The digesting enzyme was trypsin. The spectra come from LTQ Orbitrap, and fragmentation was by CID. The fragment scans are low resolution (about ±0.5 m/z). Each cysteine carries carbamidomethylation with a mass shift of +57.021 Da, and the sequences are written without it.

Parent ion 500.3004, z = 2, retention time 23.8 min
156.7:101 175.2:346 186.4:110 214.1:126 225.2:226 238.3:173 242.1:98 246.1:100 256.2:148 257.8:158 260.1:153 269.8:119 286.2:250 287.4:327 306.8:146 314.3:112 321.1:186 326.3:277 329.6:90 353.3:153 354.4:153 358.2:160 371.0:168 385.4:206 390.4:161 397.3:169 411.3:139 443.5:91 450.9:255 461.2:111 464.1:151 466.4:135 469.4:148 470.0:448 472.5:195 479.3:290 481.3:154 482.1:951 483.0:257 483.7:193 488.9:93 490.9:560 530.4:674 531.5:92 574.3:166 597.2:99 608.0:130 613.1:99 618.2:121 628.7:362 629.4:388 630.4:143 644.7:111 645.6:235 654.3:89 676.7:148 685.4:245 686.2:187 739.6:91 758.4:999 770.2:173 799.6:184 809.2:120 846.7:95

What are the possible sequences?
VTGLVGNIAR 98%

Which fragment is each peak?
y(5) 530.4; prec-H2O^2 490.9; y(6) 629.4; y(1) 175.2; y(9)^2 450.9; y(8) 799.6; b(4)-H2O 353.3; y(6) iso1 630.4; y(2) 246.1; y(5) iso1 531.5